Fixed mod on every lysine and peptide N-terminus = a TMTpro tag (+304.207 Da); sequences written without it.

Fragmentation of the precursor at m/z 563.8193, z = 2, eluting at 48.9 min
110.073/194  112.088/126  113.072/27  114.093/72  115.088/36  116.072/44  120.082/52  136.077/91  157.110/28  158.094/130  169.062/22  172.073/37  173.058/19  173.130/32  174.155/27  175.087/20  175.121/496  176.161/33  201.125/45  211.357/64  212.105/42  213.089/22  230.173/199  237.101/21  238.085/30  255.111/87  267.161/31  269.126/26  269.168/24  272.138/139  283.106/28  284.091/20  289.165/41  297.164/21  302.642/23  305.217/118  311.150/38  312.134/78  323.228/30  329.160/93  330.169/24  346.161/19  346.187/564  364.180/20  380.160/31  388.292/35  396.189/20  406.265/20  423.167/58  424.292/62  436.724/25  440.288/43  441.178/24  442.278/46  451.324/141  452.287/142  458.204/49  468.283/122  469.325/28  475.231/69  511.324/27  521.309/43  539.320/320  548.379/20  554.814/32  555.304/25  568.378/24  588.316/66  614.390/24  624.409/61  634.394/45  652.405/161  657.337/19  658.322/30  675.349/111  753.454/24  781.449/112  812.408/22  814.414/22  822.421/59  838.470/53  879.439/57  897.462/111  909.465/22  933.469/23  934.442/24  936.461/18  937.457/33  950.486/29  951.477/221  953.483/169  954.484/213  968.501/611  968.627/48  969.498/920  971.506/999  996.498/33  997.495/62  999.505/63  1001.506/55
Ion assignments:
  175.121 y1
  289.165 y2
  346.187 y3
  475.231 y4
  588.316 y5
  675.349 y6
  452.287 b1
  539.320 b2
  652.405 b3
  781.449 b4
  838.470 b5
  157.110 y1-H2O
  158.094 y1-NH3
  272.138 y2-NH3
  329.160 y3-NH3
  458.204 y4-NH3
  657.337 y6-H2O
  658.322 y6-NH3
  521.309 b2-H2O
  634.394 b3-H2O
  424.292 a1
  511.324 a2
  624.409 a3
  753.454 a4
  554.814 precursor-H2O 2+
  555.304 precursor-NH3 2+
  330.169 int SIE
  112.088 immonium R-NH3
  120.082 immonium F
  305.217 whole tag
Ranking:
- FSIEGNR [very high, 99%]
Chemical formula: C43[13C]7H80N12[15N]2O15; Precursor error: +12.2 ppm; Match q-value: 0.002; Protein match: Sodium channel protein type 1 subunit alpha (Scn1a, A2APX8)

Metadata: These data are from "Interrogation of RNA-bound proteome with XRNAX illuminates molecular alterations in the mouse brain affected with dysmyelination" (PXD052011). Source organism: Mus musculus. Sample conditions: material: whole brain. Proteins were cut into peptides with trypsin. Tandem mass spectra were obtained on Q Exactive HF-X by means of HCD fragmentation.